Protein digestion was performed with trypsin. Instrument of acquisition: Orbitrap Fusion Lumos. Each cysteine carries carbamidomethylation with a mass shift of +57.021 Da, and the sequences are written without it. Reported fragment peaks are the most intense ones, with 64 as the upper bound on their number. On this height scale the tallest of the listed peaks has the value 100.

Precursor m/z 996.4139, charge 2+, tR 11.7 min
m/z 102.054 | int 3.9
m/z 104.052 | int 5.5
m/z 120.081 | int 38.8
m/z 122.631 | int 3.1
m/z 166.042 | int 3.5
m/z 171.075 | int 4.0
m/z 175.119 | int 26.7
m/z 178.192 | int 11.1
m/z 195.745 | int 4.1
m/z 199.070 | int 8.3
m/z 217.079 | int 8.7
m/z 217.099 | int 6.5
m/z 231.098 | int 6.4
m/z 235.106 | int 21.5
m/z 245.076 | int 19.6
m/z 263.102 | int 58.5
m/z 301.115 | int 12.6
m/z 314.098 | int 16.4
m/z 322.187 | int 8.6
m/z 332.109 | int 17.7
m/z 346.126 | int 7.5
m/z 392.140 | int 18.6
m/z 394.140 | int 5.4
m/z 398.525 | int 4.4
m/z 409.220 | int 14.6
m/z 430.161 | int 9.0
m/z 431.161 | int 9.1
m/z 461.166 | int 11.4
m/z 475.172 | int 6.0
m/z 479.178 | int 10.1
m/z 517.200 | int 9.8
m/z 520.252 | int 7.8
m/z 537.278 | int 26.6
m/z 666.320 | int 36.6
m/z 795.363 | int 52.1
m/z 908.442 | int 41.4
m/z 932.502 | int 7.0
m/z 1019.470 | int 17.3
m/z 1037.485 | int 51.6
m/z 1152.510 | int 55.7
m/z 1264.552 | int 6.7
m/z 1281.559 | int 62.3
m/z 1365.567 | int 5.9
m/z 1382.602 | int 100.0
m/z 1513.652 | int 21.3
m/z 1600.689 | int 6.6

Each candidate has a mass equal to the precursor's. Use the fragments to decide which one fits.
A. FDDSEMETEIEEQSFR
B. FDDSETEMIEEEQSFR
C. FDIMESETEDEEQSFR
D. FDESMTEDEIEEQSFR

Best fit: D

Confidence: 99%
Peak identities:
1382.602,y11
1281.559,y10
263.102,b2
1152.510,y9
795.363,y6
1037.485,y8
908.442,y7
120.081,Imm-F
666.320,y5
175.119,y1
537.278,y4
235.106,a2
1513.652,y12
245.076,internal DE
392.140,b3
332.109,internal DES
1019.470,y8-H2O
314.098,internal DES-H2O
409.220,y3
461.166,b4-H2O
479.178,b4
322.187,y2
520.252,y4-NH3
346.126,internal TED
1600.689,y13
231.098,internal TE
1365.567,y11-NH3
104.052,Imm-M
102.054,Imm-E